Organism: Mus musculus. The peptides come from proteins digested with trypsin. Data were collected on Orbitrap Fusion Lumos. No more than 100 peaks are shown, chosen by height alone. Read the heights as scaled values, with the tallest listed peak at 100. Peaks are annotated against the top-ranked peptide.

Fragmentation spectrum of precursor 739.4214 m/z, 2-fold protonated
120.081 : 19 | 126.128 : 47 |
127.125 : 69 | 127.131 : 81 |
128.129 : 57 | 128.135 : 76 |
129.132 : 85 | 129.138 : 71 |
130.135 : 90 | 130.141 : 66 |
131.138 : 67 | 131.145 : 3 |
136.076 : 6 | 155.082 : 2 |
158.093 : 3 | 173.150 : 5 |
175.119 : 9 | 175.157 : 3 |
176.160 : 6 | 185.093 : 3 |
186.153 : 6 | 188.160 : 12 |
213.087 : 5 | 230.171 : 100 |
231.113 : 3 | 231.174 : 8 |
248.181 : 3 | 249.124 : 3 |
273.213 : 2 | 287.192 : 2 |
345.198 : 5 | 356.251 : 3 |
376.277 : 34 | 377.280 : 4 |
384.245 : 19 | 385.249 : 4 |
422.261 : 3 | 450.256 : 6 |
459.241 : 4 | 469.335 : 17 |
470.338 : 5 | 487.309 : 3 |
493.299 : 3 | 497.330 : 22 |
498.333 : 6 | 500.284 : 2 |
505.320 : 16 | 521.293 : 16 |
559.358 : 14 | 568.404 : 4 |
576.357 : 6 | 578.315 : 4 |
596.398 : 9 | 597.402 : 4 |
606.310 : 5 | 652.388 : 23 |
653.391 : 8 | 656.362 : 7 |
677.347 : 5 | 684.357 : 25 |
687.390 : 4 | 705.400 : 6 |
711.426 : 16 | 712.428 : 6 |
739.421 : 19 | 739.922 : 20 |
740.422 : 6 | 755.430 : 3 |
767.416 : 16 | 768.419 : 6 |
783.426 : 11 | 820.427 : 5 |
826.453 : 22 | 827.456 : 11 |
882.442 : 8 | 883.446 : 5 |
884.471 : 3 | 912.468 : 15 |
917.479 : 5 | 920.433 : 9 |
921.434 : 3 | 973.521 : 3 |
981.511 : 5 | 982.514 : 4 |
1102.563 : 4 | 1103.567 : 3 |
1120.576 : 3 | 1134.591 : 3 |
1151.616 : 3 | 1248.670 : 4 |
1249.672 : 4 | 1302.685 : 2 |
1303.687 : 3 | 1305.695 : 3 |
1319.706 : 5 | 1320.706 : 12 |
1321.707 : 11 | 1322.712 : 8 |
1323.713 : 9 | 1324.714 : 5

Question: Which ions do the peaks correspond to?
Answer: 230.171 whole tag, 130.135 reporter, 129.132 reporter, 127.131 reporter, 128.135 reporter, 129.138 reporter, 127.125 reporter, 131.138 reporter, 130.141 reporter, 128.129 reporter, 126.128 reporter, 376.277 y1, 652.388 y3, 497.330 b3, 826.453 b6, 739.922 precursor^2+i, 120.081 immonium F, 384.245 b2, 739.421 precursor^2, 469.335 a3, 505.320 y2, 767.416 y4, 711.426 b5, 827.456 b6+i, 596.398 b4, 231.174 whole tag+i, 882.442 y5, 653.391 y3+i, 740.422 precursor^2+2i, 498.333 b3+i, 712.428 b5+i, 768.419 y4+i, 981.511 y6, 883.446 y5+i, 470.338 a3+i, 568.404 a4, 377.280 y1+i, 982.514 y6+i, 1102.563 b8, 597.402 b4+i, 385.249 b2+i, 1134.591 y8-NH3, 356.251 a2, 973.521 b7, 1151.616 y8, 487.309 y2-H2O, 1103.567 b8+i, 131.145 reporter

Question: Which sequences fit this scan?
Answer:
1. [+229.1629]-PGLVDDFEK[+229.1629]	99%

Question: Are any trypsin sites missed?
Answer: Zero.